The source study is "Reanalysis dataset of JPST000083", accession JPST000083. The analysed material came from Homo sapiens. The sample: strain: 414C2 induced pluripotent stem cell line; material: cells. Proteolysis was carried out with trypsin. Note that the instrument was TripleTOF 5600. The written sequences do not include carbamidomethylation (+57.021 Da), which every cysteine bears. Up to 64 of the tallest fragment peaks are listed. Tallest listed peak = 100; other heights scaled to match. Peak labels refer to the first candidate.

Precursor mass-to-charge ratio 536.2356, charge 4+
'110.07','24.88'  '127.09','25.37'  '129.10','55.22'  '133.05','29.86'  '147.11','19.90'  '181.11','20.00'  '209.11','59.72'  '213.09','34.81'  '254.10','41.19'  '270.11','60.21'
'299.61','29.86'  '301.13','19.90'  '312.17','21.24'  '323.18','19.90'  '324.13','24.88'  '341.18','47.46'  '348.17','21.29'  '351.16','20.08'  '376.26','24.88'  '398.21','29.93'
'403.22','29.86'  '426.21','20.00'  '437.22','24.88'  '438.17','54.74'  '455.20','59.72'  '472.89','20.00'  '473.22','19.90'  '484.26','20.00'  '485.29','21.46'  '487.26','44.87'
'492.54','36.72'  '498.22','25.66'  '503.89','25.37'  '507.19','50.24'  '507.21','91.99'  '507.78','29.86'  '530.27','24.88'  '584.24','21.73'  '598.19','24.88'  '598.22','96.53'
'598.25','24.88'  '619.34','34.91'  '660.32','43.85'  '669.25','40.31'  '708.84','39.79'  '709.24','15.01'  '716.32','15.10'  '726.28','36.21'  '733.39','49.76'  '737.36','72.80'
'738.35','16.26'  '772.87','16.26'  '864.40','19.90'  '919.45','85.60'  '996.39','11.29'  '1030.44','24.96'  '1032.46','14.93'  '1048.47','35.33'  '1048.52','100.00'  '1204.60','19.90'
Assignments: 110.07: immonium H, 129.10: y1-H2O, 133.05: immonium C(cam), 181.11: a2, 270.11: internal-GPD, 299.61: b5^2, 324.13: b3, 376.26: y3, 438.17: b4, 472.89: y14^3, 598.22: b5, 619.34: y6, 660.32: y13^2, 669.25: b6, 708.84: y14^2, 709.24: b7-NH3, 733.39: y7, 737.36: y15^2, 772.87: y16^2, 919.45: y9, 1204.60: y12
Matches:
1. HADNCAGPDGVEGENGGETKK, probability 99%
PTMs: only the fixed ones | Molecular formula: C84H132N28O36S | Calculated mass: 2140.9080 Da | Intensity explained: 41% | Protein: Transcriptional repressor CTCF (CTCF, P49711) | Position in protein: 573-593 | Residues whose order the peaks leave open: H1-D3, G10-E12, G13-E14, G16-E18, T19-K21